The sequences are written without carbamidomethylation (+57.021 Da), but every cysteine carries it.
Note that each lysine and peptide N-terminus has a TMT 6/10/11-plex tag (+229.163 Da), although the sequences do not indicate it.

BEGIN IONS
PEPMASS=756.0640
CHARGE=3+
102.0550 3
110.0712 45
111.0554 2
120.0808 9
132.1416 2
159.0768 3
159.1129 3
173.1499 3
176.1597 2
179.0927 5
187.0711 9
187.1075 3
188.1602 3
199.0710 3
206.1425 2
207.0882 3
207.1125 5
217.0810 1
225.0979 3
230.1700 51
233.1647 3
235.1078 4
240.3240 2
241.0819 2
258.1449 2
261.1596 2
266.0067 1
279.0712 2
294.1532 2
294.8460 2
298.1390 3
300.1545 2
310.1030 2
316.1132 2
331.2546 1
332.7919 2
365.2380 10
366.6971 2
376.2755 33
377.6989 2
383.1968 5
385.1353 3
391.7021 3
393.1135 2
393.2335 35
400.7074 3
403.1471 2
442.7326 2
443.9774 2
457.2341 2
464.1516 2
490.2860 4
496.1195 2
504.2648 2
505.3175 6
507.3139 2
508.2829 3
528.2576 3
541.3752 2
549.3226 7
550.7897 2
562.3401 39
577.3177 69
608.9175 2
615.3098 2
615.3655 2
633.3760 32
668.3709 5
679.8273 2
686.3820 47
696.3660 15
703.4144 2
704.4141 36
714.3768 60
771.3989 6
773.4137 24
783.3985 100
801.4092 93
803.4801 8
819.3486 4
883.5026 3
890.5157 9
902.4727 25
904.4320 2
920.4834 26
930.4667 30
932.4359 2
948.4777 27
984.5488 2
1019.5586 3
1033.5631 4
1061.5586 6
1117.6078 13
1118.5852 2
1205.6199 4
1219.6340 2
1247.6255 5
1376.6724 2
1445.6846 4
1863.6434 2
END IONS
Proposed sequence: YPSHSFIGEESVAAGEK (firm, 99%)
Chemical formula: C96[13C]8H158N22[15N]2O32
Calculated monoisotopic mass: 2265.1683 Da
Precursor error: +0.8 ppm
Matched intensity: 87%
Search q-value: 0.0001
Source protein: Inositol monophosphatase 1 (IMPA1, P29218)
Position in protein: 62-78
Protein's organism: Homo sapiens
Order not fixed by the main ion series: none
Annotated peaks:
376.2755: y1
505.3175: y2
562.3401: y3
633.3760: y4
704.4141: y5
803.4801: y6
890.5157: y7
1019.5586: y8
1205.6199: y10
393.2335: b1
490.2860: b2
577.3177: b3
714.3768: b4
801.4092: b5
948.4777: b6
1061.5586: b7
1118.5852: b8
1247.6255: b9
1376.6724: b10
615.3655: y4-H2O
696.3660: b4-H2O
783.3985: b5-H2O
930.4667: b6-H2O
550.7897: b8-H2O 2+
615.3098: b9-H2O 2+
679.8273: b10-H2O 2+
1445.6846: b11-H2O
365.2380: a1
549.3226: a3
686.3820: a4
773.4137: a5
920.4834: a6
1033.5631: a7
1219.6340: a9
159.0768: internal GE-CO
159.1129: internal SV-CO
187.0711: internal GE
187.1075: internal SV
199.0710: internal ES-H2O
207.0882: internal SH-H2O
207.1125: internal SF-CO
217.0810: internal ES
225.0979: internal SH
233.1647: internal FI-CO
235.1078: internal SF
258.1449: internal SVA
261.1596: internal FI
300.1545: internal IGE
316.1132: internal GEE
403.1471: internal GEES
102.0550: immonium E
110.0712: immonium H
120.0808: immonium F
230.1700: whole tag

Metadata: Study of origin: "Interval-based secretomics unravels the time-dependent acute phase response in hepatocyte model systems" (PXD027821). Sample from Homo sapiens. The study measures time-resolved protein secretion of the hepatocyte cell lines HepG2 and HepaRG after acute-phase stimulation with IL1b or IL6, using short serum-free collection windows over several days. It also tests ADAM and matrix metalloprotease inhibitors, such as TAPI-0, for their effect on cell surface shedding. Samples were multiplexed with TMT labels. Conditions of this sample: material: secretome (cell culture supernatant). Proteolysis: trypsin. Recorded on Q Exactive.